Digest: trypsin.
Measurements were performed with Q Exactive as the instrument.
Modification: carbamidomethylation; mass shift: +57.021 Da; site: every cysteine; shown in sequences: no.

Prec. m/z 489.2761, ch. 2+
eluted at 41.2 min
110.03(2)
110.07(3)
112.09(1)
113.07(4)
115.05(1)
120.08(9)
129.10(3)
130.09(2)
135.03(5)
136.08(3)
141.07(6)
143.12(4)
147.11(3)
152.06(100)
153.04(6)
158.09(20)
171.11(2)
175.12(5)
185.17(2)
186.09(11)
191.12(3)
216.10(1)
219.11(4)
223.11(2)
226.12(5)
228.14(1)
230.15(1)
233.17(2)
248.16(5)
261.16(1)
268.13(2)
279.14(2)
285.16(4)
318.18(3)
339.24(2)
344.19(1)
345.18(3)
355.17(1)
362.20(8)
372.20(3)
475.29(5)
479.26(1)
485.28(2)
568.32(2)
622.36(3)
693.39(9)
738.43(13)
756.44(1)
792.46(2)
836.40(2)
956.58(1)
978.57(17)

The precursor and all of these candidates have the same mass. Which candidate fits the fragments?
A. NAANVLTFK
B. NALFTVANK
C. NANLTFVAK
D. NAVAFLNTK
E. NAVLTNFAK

D
b and y ion matches: 3 for A, 3 for B, 3 for C, 9 for D and 6 for E.

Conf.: 99%
Assignments:
158.09 a2
186.09 b2
120.08 imm F
693.39 y6
362.20 y3
248.16 y2
475.29 y4
285.16 b3
622.36 y5
147.11 y1
129.10 y1-H2O
345.18 y3-NH3
318.18 internal VAF
268.13 b3-NH3
130.09 y1-NH3
792.46 y7
344.19 y3-H2O
230.15 y2-H2O